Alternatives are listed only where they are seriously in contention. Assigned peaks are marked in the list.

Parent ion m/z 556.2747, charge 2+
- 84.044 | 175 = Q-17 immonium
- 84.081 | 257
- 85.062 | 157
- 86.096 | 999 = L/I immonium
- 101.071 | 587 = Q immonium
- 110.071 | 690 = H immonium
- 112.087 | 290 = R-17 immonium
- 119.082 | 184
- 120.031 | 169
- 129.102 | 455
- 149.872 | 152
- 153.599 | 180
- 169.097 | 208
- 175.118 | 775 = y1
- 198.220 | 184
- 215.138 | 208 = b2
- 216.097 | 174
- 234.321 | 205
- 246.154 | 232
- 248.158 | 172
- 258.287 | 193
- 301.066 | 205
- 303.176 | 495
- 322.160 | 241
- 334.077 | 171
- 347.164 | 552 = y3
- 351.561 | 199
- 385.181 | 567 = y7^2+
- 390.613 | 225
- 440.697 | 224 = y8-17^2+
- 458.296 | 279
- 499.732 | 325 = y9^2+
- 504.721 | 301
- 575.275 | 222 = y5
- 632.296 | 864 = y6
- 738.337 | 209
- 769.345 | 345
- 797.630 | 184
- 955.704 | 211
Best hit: ITQHGLDGDR
How sure: secure
Molecular formula: C45H74N16O17; Precursor error: -6.2 ppm; Share of listed intensity explained: 52%; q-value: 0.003; Measured neutral mass: 1110.535 Da; Order not fixed by the main ion series: L6-D7, G8-D9

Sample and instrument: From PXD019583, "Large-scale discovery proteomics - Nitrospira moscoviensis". Organism: Nitrospira moscoviensis. Proteolysis: trypsin. Acquisition was done on Q Exactive.